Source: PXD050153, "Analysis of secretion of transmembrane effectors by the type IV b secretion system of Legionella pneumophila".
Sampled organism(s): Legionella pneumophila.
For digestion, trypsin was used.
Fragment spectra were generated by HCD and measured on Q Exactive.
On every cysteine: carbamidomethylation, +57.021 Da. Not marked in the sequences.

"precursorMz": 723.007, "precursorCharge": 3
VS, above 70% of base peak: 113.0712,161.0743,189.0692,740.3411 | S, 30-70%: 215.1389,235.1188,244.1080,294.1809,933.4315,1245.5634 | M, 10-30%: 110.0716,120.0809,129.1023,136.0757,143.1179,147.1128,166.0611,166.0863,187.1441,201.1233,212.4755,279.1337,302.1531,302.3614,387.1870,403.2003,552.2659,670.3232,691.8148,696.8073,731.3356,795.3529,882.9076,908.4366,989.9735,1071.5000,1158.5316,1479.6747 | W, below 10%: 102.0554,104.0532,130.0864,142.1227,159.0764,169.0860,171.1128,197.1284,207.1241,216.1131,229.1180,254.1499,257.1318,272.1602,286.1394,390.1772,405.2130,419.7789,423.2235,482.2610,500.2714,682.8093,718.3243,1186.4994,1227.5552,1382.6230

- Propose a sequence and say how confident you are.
  1) GMLTGLDPHSSYLNEEEFK (confidence 99%)

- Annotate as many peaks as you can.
    740.3411 y12++
  189.0692 b2+
  161.0743 a2+
  235.1188 internal PH
  1245.5634 y10+
  933.4315 y16++
  294.1809 y2+
  215.1389 internal LT
  120.0809 immonium F
  882.9076 y15++
  187.1441 internal LT-CO
  731.3356 y12-H2O++
  129.1023 y1-H2O+
  691.8148 y11++
  147.1128 y1+
  302.1531 b3+
  387.1870 internal TGLD
  1158.5316 y9+
  1479.6747 y12+
  110.0716 immonium H
  795.3529 y6+
  403.2003 b4+
  136.0757 immonium Y
  1071.5000 y8+
  143.1179 internal GL-CO
  989.9735 y17++
  201.1233 internal LD-CO
  908.4366 y7+
  552.2659 y4+
  670.3232 b7-H2O+
  286.1394 internal GLD
  171.1128 internal GL
  405.2130 y3-H2O+
  682.8093 y11-H2O++
  423.2235 y3+
  254.1499 internal LTG-H2O
  207.1241 internal PH-CO
  272.1602 internal LTG
  1227.5552 y10-H2O+
  130.0864 y1-NH3+
  104.0532 immonium M
  159.0764 internal TG
  1382.6230 y11+
  229.1180 internal LD
  197.1284 internal LT-H2O
  102.0554 immonium E

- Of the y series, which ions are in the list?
  y1, y2, y3, y4, y6, y7, y8, y9, y10, y11, y12, y15, y16 and y17.

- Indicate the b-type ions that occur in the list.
  b2, b3 and b4.